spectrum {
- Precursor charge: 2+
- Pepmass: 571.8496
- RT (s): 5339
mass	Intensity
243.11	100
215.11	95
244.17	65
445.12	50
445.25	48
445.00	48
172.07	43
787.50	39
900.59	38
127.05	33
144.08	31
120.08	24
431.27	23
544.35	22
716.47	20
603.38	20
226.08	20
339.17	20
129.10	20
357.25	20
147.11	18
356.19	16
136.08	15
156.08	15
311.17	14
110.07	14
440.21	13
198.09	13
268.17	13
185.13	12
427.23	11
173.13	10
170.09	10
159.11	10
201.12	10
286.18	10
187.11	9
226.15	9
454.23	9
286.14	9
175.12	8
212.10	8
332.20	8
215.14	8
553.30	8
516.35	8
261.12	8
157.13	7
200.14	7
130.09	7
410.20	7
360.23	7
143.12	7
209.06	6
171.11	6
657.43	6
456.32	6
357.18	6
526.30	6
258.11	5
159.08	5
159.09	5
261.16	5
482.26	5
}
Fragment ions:
120.08  imm. F
129.10  y1-18
130.09  y1-17
144.08  a1
147.11  y1
157.13  int(AL-28)
172.07  b1
185.13  int(AL)
215.11  a2
226.08  b2-17
226.15  y2-18
243.11  b2
244.17  y2
261.16  int(LF)
332.20  int(ALF)
339.17  b3-17
356.19  b3
357.25  y3
360.23  int(LFV)
410.20  b4-17
427.23  b4
431.27  int(ALFV)
456.32  y4
603.38  y5
716.47  y6
787.50  y7
900.59  y8
Peptide: (+57.02)-NALALFVLPK (75%); alternatively none of these (25%)

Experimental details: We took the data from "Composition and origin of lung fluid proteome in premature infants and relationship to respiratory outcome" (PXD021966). organism=Homo sapiens. Proteins were proteolysed with trypsin. MS2 spectra: HCD, acquired on Q Exactive.